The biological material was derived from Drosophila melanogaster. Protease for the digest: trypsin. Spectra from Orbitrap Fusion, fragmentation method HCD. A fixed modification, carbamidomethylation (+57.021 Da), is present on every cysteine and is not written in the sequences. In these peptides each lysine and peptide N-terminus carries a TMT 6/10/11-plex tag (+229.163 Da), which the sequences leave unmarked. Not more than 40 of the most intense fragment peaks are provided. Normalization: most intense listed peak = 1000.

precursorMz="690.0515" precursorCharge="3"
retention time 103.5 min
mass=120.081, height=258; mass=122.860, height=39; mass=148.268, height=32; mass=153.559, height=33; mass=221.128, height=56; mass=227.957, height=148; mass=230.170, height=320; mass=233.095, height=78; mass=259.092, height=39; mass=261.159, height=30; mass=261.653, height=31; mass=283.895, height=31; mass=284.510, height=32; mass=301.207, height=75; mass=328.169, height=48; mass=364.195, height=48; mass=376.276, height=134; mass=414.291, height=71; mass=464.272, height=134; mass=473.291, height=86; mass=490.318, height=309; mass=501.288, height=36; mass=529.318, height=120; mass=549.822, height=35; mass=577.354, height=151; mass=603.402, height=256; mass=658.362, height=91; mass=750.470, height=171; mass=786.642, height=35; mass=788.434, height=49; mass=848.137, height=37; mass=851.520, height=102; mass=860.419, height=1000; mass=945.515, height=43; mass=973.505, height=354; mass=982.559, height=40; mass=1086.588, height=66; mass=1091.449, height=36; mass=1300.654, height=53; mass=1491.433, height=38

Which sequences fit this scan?
AIDESDIIMTFLNK, high

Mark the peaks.
120.08 is Imm-F; 230.17 is intact tag; 233.10 is int. MT; 261.16 is int. FL; 301.21 is b1; 376.28 is y1; 414.29 is b2; 473.29 is y2-NH3; 490.32 is y2; 529.32 is b3; 603.40 is y3; 658.36 is b4; 750.47 is y4; 851.52 is y5; 860.42 is b6; 945.52 is a7; 973.51 is b7; 982.56 is y6; 1086.59 is b8; 1300.65 is b10-H2O

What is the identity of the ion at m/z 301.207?
Ion: b1. m/z: 301.207. Corresponds to the first residue (A), charge 1+.

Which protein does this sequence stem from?
Protein 60A (gbb, P27091), residues 149 to 162.

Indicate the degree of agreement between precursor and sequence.
m/z (calc) = 690.0515; error = 0.0 ppm.

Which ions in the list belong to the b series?
b1, b2, b3, b4, b6, b7 and b8.